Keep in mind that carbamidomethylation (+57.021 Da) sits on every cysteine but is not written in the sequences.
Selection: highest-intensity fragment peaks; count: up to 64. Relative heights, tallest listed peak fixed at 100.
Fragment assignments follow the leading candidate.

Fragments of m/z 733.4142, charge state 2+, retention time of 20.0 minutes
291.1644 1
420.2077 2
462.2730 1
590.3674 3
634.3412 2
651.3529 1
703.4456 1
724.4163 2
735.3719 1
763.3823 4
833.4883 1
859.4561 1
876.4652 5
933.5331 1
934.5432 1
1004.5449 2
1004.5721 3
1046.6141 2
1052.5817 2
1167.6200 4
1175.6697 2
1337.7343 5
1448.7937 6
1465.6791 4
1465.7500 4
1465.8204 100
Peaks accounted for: 291.16 = y3; 420.21 = y4; 634.34 = y6; 763.38 = y7; 876.47 = y8; 1004.57 = y9; 1167.62 = y10; 1337.73 = y12; 462.27 = b4; 590.37 = b5; 703.45 = b6; 933.53 = b8; 1046.61 = b9; 1175.67 = b10; 859.46 = y8-17; 651.35 = b12-18^2; 724.42 = p-18^2; 1465.82 = p
Likeliest peptide: KGIYKLETIEGSK
Chance of being right: 99%
Modifications: none | Formula: C66H112N16O21 | Monoisotopic mass: 1464.8188 Da | Precursor error: -3.4 ppm | Explained intensity: 87% | Species: Escherichia coli | Measured neutral mass: 1464.814 Da

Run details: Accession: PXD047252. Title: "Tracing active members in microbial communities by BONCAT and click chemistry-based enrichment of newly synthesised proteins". Organisms in this study: Saccharomyces cerevisiae and Escherichia coli str. K-12 substr. W3110. Sample details: extract: newly synthesised protein eluate (amino acid-blocked streptavidin beads). The proteins underwent trypsin digestion. Instrument = Bruker Daltonics timsTOF series.